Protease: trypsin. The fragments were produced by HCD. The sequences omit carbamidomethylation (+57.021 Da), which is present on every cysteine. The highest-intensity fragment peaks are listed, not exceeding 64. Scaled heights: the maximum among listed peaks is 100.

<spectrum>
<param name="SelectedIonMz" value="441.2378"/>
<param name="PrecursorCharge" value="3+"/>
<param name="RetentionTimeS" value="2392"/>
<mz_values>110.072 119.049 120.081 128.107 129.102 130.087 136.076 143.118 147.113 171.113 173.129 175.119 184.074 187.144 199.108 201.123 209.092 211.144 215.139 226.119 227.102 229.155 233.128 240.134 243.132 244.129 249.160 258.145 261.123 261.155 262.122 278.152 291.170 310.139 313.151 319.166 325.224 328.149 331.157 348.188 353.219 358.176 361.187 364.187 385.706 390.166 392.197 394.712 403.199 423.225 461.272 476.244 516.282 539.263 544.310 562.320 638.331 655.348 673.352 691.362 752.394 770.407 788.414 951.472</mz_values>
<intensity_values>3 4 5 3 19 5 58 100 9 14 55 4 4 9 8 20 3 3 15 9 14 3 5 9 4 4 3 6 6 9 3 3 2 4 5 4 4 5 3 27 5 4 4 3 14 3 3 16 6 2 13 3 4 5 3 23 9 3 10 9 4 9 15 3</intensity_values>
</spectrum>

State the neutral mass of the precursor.
1320.692 Da. Working: subtract the proton mass 1.00728 from the m/z, then multiply by 3.

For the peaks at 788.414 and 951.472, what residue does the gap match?
The difference is 163.058, which corresponds to tyrosine (Y), residue mass 163.063.

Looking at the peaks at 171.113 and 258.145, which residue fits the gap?
The observed gap, 87.032, agrees with the residue mass of serine (S), 87.032.

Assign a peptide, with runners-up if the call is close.
GISIYPETLSNK
Match confidence: confident, 99%
Close rivals: none found

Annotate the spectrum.
129.10 y1-18; 130.09 y1-17; 136.08 imm. Y; 143.12 a2; 147.11 y1; 171.11 b2; 173.13 internal IS-28; 187.14 internal TL-28; 199.11 internal PE-28; 201.12 internal IS; 209.09 internal PE-18; 215.14 internal TL; 227.10 internal PE; 233.13 internal YP-28; 240.13 b3-18; 244.13 y2-17; 258.15 b3; 261.12 internal YP; 261.16 y2; 310.14 internal PET-18; 328.15 internal PET; 331.16 y3-17; 348.19 y3; 353.22 b4-18; 364.19 internal SIY; 385.71 y7-18^2; 390.17 internal YPE; 394.71 y7^2; 461.27 y4; 476.24 y8^2; 516.28 b5-18; 544.31 y5-18; 562.32 y5; 673.35 y6-18; 691.36 y6; 770.41 y7-18; 788.41 y7; 951.47 y8

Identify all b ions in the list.
b2 and b3.